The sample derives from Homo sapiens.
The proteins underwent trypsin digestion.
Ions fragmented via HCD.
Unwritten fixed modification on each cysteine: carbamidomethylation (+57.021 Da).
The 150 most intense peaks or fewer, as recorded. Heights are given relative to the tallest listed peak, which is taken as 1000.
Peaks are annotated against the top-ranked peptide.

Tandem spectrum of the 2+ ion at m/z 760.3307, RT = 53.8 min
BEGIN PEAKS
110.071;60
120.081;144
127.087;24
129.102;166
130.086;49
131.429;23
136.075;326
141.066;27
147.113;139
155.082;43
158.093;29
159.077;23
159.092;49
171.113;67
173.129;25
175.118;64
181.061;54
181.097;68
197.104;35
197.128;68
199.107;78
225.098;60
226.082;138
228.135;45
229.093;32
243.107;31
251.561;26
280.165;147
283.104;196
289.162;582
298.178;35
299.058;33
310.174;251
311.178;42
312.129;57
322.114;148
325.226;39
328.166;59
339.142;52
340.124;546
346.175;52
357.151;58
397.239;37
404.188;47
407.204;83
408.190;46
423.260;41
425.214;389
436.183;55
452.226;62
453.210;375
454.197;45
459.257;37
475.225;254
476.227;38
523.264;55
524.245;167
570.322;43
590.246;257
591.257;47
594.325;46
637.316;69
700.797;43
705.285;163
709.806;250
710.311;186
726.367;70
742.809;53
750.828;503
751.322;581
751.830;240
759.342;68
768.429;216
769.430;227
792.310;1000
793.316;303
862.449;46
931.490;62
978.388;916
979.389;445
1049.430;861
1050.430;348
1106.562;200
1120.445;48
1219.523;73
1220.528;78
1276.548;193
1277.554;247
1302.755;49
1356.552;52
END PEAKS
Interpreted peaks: y1 +R (175.118), y3 +GG (289.162), y4 +D (404.188), y5 +A (475.225), y6 +D (590.246), y7 +D (705.285), y8 +S (792.310), y9 +W (978.388), y10 +A (1049.430), y12 +GL (1219.523), y13 +G (1276.548), b2 +QN (243.107), b4 +GG (357.151), y1-NH3 (158.093), b2-H2O (225.098), b2-NH3 (226.082), b3-NH3 (283.104), b4-H2O (339.142), b4-NH3 (340.124), b5-H2O (452.226), b5-NH3 (453.210), b6-H2O (523.264), b6-NH3 (524.245), precursor-H2O 2+ (750.828), precursor-NH3 2+ (751.322), int GL (171.113), int GGL (228.135), int NGG (229.093), imm. W (159.092), y5 13C (476.227), precursor-NH3 2+ 13C (751.830), y8 13C (793.316), y9 13C (979.389), y10 13C (1050.430), y12 13C (1220.528), y13 13C (1277.554)
Candidates:
1. QNGGLAWSDDADGGR selected as M+1 (prob. 90%)
Bonds covered: 12 of 14
Species: Homo sapiens
Neutral mass: 1518.647 Da (M+1 peak)
Stretches of unproven order: Q1-N2